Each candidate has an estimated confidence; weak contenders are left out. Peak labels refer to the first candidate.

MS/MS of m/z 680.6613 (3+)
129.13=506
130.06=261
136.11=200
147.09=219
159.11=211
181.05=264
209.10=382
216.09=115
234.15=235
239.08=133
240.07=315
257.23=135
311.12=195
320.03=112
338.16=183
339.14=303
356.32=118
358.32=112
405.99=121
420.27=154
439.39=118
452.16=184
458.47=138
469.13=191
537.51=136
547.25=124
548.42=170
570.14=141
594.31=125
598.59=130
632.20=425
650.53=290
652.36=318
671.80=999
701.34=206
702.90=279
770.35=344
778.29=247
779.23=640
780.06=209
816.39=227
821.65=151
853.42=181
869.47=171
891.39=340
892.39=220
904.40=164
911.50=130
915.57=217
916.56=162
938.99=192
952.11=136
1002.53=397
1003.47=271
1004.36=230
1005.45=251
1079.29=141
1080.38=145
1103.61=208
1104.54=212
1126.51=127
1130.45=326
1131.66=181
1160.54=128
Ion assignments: y1-H2O 129.13, Imm-Y 136.11, y1 147.09, a2 181.05, b2 209.10, y2-H2O 216.09, y2 234.15, b3 338.16, y8++ 458.47, b4 469.13, y5 547.25, b5 632.20, b6 779.23, b6 isotope 780.06, y7 816.39, b15++ 904.40, y8 915.57, y16++ 952.11, y9 1002.53, y9 isotope 1003.47, y10 1130.45
Leading candidate: HAEMYFMQSVIRPESSK
Match confidence: high
Mods: none
Elemental formula: C89H138N24O27S2
Monoisotopic mass: 2038.9605 Da
Share of listed intensity explained: 38%
Bonds covered: 13 of 16
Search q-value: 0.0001
Protein: ecdysoneless Cell cycle regulator S homeolog isoform X1 (ecd.S, A0A1L8FF12)
Taxon: Xenopus laevis
Observed mass: 2038.962 Da
Residues the ladder does not order: I11-R12, P13-S15

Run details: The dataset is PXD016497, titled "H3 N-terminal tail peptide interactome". Material from Xenopus laevis was analysed. The sample: material: egg extract; extract: biotinylated H3.3 N-terminal tail peptide pull-down, streptavidin beads. Digestion protease: trypsin. These are HCD spectra acquired on Orbitrap Fusion. Fragment tolerance: 0.5 m/z.